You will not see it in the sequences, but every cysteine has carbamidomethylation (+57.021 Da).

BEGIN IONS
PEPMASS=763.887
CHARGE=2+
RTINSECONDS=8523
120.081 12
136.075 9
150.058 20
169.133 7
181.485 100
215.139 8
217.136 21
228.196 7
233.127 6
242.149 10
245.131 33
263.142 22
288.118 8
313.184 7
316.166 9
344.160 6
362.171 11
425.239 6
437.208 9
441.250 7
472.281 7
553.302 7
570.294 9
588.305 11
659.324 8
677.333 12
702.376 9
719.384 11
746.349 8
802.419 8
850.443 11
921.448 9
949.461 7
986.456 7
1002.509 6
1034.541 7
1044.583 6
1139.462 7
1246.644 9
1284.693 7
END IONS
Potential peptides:
1) LMAPYTPFLTELM, near certain, 99%
Modified residues: none; Chemical formula: C72H111N13O19S2; Calculated mass: 1525.7561 Da; Matched intensity: 42%; Cleavages seen: 7 of 12; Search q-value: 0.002; Protein match: Isoleucine--tRNA ligase, cytoplasmic (IARS1, P41252); Organism: Homo sapiens; Cleavage: one end was not made by the enzyme; Order not shown by the fragments: L1-M2, P4-T6, P7-F8, T10-E11
Identified fragments:
y1 150.058
y2 263.142
y7 850.443
b2 245.131
b3 316.166
b6 677.333
b8 921.448
b9 1034.541
y5-18 588.305
b6-18 659.324
a2 217.136
int(PYT-18) 344.160
int(PYT) 362.171
immonium F 120.081
immonium Y 136.075

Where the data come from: The material is from Homo sapiens. Experimental condition: strain: HEK293T; material: cells; genotype: overexpression of FLAG-tagged LARS; extract: anti-FLAG affinity purification, in-gel digest of LARS band. The digest was prepared with trypsin. The experiment used Orbitrap Eclipse as its mass spectrometer.